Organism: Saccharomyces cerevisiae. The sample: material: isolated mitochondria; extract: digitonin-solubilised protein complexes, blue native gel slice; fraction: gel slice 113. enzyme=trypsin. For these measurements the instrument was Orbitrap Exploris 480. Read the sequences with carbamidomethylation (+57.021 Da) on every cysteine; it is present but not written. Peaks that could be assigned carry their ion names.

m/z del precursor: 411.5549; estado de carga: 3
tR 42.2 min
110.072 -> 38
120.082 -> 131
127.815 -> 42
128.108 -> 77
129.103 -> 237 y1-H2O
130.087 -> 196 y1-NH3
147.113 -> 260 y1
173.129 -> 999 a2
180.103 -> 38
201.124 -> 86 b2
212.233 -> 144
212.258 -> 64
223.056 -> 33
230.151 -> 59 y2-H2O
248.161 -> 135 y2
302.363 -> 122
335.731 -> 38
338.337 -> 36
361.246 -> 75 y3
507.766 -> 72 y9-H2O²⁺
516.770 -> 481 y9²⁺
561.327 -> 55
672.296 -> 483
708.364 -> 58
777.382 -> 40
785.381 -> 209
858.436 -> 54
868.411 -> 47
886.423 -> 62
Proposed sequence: SIVRDEGDLTK
Estimated confidence: 0.90
Modifications: none | Chemical formula: C51H89N15O20 | Precursor mass error: +1.7 ppm | Explained intensity: 59% | Bond coverage: 4 of 10 | Neutral mass: 1231.643 Da | Stretches of unproven order: S1-I2, V3-D8